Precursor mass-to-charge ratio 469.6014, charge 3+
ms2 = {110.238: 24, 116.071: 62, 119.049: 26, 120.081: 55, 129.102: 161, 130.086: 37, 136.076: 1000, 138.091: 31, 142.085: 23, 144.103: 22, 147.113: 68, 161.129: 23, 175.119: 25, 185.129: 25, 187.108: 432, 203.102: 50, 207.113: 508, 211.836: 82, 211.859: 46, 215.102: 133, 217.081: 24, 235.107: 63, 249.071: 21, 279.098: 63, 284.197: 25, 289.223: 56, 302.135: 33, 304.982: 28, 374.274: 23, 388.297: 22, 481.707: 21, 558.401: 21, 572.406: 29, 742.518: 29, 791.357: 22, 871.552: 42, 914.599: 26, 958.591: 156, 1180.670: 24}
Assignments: 147.113 = y1+, 289.223 = y2+, 572.406 = y5+, 742.518 = y7+, 871.552 = y8+, 958.591 = y9+, 235.107 = b2+, 129.102 = y1-H2O+, 130.086 = y1-NH3+, 207.113 = a2+, 185.129 = int(AL), 187.108 = int(VS), 215.102 = int(DV), 217.081 = int(SE), 279.098 = int(YD), 284.197 = int(VAL), 302.135 = int(DVS), 136.076 = imm. Y
Proposed peptide: AYDVSEAVALVK(+14.02)K [strong, 85%]; else anything else [very weak, 15%]
Modifications: methylation on K12
Formula: C64H107N15O20
Theoretical neutral mass: 1405.7817 Da
Share of listed intensity explained: 81%
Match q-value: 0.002
Measured neutral mass: 1405.782 Da
Order taken from the database: A1-Y2, D3-V4, A7-V8, A9-V11

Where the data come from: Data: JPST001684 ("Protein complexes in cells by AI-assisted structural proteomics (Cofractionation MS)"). Organism of origin: Bacillus subtilis subsp. subtilis str. 168. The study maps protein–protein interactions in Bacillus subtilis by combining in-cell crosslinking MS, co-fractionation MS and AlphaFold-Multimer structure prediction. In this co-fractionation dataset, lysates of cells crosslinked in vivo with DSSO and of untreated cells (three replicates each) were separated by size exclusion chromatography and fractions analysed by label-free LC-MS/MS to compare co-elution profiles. Recorded for this sample: strain: 168. The proteins had been digested by trypsin. The instrument in this experiment was Q Exactive.